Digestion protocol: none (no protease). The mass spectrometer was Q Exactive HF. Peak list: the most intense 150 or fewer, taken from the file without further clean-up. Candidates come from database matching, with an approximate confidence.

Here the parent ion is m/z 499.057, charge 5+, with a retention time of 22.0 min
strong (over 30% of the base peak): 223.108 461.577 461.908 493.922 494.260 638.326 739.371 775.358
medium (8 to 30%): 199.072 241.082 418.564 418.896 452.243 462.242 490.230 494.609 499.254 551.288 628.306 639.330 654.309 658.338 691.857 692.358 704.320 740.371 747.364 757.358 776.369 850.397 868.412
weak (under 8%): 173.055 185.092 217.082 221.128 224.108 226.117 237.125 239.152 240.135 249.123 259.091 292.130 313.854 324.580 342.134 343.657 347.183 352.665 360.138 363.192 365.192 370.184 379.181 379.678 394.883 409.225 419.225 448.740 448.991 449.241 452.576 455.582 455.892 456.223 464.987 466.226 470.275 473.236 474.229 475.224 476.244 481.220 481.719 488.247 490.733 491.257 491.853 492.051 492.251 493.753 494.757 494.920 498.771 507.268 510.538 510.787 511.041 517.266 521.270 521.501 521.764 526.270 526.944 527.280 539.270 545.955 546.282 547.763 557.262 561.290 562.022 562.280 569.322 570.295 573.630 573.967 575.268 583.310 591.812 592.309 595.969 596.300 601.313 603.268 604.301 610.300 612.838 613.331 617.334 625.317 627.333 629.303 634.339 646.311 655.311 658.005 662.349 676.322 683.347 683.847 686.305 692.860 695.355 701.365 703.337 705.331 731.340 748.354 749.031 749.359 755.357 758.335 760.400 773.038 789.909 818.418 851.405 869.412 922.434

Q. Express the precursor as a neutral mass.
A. 2490.249 Da, i.e. (m/z − 1.00728) × 5.

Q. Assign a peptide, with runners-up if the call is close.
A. RLRLREDENAEPVGTTYQKTD (fairly confident, 95%)

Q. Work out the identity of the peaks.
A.
y3 363.19
y5 654.31
y6 755.36
b7++ 470.28
b7+++ 313.85
b9++ 591.81
b9+++ 394.88
b10++ 627.33
b10+++ 418.56
b11++ 691.86
b11+++ 461.58
b12+++ 493.92
b13++ 789.91
b13+++ 526.94
b14++ 818.42
b14+++ 545.96
b16+++ 613.33
y2-H2O 217.08
y4-H2O 473.24
y4-H2O++ 237.13
y10-H2O++ 546.28
y12-H2O++ 646.31
y13-H2O++ 703.34
b9-NH3++ 583.31
b11-NH3++ 683.35
internal TYQK 521.27
b10+++ iso1 418.90
b11+++ iso1 461.91
b11+++ iso2 462.24
b12+++ iso1 494.26
b13+++ iso1 527.28
b9++ iso1 592.31
y5 iso1 655.31
b11-NH3++ iso1 683.85
b11++ iso1 692.36
b11++ iso2 692.86